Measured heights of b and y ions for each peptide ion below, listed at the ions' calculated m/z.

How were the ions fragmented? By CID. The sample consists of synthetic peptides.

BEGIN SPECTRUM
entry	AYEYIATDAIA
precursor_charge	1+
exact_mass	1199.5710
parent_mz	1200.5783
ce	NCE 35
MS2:
• 640.2977:0.020 b5
• 711.3348:0.040 b6
• 812.3825:0.030 b7
• 927.4094:0.070 b8
• 998.4465:0.450 b9
• 1111.5306:1.000 b10
END SPECTRUM

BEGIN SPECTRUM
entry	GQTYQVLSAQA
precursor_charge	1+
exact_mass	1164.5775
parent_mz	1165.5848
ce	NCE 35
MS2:
• 489.2667:0.020 y5
• 578.2569:0.010 b5
• 588.3351:0.040 y6
• 677.3253:0.130 b6
• 716.3937:0.050 y7
• 790.4094:0.340 b7
• 877.4414:0.270 b8
• 879.4570:0.030 y8
• 948.4785:0.930 b9
• 980.5048:0.020 y9
• 1076.5371:1.000 b10
END SPECTRUM

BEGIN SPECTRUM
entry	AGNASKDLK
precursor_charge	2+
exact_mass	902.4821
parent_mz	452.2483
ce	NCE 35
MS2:
• 129.0659:0.050 b2
• 147.1128:0.060 y1
• 243.1088:0.060 b3
• 260.1969:0.750 y2
• 314.1459:0.030 b4
• 331.1976:0.010 y6^2+
• 375.2238:0.020 y3
• 379.1956:0.020 b8^2+
• 388.2191:0.080 y7^2+
• 401.1779:0.010 b5
• 416.7298:0.060 y8^2+
• 503.3188:0.020 y4
• 529.2729:0.030 b6
• 590.3508:0.080 y5
• 644.2998:1.000 b7
• 661.3879:0.040 y6
• 757.3839:0.060 b8
• 775.4308:0.030 y7
END SPECTRUM

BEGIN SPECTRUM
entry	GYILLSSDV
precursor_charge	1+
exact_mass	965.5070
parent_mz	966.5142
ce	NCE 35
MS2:
• 334.1761:0.060 b3
• 407.1772:0.010 y4
• 447.2602:0.210 b4
• 520.2613:0.140 y5
• 560.3442:0.570 b5
• 633.3454:0.200 y6
• 647.3763:0.400 b6
• 734.4083:0.270 b7
• 746.4294:0.100 y7
• 849.4352:1.000 b8
• 909.4928:0.010 y8
END SPECTRUM

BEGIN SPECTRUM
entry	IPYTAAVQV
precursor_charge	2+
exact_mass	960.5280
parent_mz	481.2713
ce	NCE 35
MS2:
• 211.1441:0.041 b2
• 246.1448:0.189 y2
• 345.2133:0.095 y3
• 374.2074:0.027 b3
• 416.2504:0.068 y4
• 475.2551:0.027 b4
• 546.2922:0.068 b5
• 588.3351:0.014 y6
• 617.3293:0.284 b6
• 716.3978:0.730 b7
• 751.3985:0.014 y7
• 844.4564:1.000 b8
END SPECTRUM

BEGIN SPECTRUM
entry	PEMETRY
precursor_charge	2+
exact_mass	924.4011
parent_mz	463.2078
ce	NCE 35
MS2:
• 182.0812:0.090 y1
• 227.1026:0.410 b2
• 338.1823:0.050 y2
• 350.1602:0.010 y5^2+
• 358.1431:0.090 b3
• 372.6709:0.230 b6^2+
• 439.2299:0.280 y3
• 487.1857:0.070 b4
• 568.2725:0.220 y4
• 699.3130:1.000 y5
• 744.3345:0.030 b6
• 828.3557:0.230 y6
END SPECTRUM

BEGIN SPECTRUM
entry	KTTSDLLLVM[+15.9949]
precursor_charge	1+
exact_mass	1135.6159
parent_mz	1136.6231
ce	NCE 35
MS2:
• 533.2566:0.050 b5
• 604.3738:0.010 y5
• 646.3406:0.060 b6
• 759.4247:0.190 b7
• 872.5088:0.410 b8
• 971.5771:1.000 b9
• 1008.5282:0.020 y9
END SPECTRUM

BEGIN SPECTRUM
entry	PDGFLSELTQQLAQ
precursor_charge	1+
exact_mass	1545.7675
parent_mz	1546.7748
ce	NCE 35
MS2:
• 530.2609:0.095 b5
• 587.3148:0.238 y5
• 617.2930:0.238 b6
• 688.3624:0.238 y6
• 746.3356:0.333 b7
• 801.4465:0.333 y7
• 859.4196:0.810 b8
• 930.4891:0.238 y8
• 960.4673:0.619 b9
• 1017.5211:0.286 y9
• 1088.5259:0.571 b10
• 1130.6052:0.095 y10
• 1216.5845:0.667 b11
• 1277.6736:0.190 y11
• 1329.6685:1.000 b12
• 1400.7056:0.667 b13
END SPECTRUM

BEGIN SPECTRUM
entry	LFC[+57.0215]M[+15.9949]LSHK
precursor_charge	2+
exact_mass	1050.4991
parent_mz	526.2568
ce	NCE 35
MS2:
• 261.1598:0.154 b2
• 284.1717:0.062 y2
• 371.2037:0.169 y3
• 396.1806:0.369 y6^2+
• 421.1904:0.138 b3
• 469.7148:0.569 y7^2+
• 484.2878:0.108 y4
• 568.2258:0.062 b4
• 631.3232:0.154 y5
• 681.3099:0.077 b5
• 768.3419:0.046 b6
• 791.3539:1.000 y6
• 905.4008:0.185 b7
• 938.4222:0.046 y7
END SPECTRUM